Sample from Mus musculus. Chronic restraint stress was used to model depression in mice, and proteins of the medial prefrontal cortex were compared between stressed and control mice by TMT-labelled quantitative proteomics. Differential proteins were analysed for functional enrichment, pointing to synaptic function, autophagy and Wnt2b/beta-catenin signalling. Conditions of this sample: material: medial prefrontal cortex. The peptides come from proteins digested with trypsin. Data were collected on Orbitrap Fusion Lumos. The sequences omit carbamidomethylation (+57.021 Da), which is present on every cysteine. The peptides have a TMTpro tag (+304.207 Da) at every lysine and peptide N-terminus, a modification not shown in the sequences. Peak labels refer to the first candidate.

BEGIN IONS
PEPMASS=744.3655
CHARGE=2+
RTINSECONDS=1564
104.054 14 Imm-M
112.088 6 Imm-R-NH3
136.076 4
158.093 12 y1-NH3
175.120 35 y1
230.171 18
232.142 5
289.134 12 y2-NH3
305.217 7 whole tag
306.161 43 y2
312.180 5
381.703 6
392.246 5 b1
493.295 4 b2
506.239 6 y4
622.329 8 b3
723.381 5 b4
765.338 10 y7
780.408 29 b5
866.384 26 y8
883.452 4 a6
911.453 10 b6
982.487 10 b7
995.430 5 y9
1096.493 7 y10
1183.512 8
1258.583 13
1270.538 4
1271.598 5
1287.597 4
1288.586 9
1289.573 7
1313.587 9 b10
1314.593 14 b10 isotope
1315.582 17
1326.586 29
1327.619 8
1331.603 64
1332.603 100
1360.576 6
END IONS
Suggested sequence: STETGMAAEMR
Est. probability: 99%
PTMs: only the fixed ones | Molecular formula: C53[13C]7H103N15[15N]2O22S2 | Mass error: +5.6 ppm | Matched intensity: 47% | Backbone bonds with an ion: 9 of 10 | Protein's organism: Mus musculus | Precursor neutral mass: 1486.716 Da